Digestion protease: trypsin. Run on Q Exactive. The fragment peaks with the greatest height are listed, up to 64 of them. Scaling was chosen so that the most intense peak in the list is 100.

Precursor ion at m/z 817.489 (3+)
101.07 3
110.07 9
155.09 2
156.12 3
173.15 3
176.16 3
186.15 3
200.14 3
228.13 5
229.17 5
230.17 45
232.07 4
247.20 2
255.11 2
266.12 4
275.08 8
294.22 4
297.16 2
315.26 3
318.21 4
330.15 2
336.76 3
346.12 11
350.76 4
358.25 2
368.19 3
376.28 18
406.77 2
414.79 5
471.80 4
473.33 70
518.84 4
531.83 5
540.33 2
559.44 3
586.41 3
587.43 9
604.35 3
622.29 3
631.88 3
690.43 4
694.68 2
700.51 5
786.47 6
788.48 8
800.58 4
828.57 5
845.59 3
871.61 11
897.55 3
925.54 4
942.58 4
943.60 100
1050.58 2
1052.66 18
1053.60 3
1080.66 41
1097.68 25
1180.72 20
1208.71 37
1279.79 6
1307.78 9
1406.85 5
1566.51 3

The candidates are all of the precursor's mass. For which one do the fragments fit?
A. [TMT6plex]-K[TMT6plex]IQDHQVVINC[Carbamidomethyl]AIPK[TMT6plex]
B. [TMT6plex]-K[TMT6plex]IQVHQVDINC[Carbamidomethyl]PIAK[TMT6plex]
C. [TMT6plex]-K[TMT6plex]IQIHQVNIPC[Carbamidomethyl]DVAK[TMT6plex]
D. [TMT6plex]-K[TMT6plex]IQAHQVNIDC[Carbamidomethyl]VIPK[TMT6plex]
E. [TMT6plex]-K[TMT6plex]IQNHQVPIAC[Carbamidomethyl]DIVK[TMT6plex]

The answer is A, [TMT6plex]-K[TMT6plex]IQDHQVVINC[Carbamidomethyl]AIPK[TMT6plex]. Matched b and y ions: 14 for A, 8 for B, 7 for C, 10 for D and 8 for E.

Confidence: confident, 99%
Peak identities: {"y1": 376.28, "y2": 473.33, "y3": 586.41, "b1": 587.43, "b1^2": 294.22, "b2": 700.51, "b2^2": 350.76, "b3": 828.57, "b3^2": 414.79, "b4": 943.60, "b5": 1080.66, "b6": 1208.71, "b7": 1307.78, "b8": 1406.85, "b5-H2O^2": 531.83, "a1": 559.44, "a3": 800.58, "a5": 1052.66, "a6": 1180.72, "a7": 1279.79, "QV-CO internal": 200.14, "QV internal": 228.13, "C[Carbamidomethyl]A internal": 232.07, "HQ internal": 266.12, "NC[Carbamidomethyl] internal": 275.08, "NC[Carbamidomethyl]A internal": 346.12, "Imm-Q": 101.07, "Imm-H": 110.07, "whole tag": 230.17}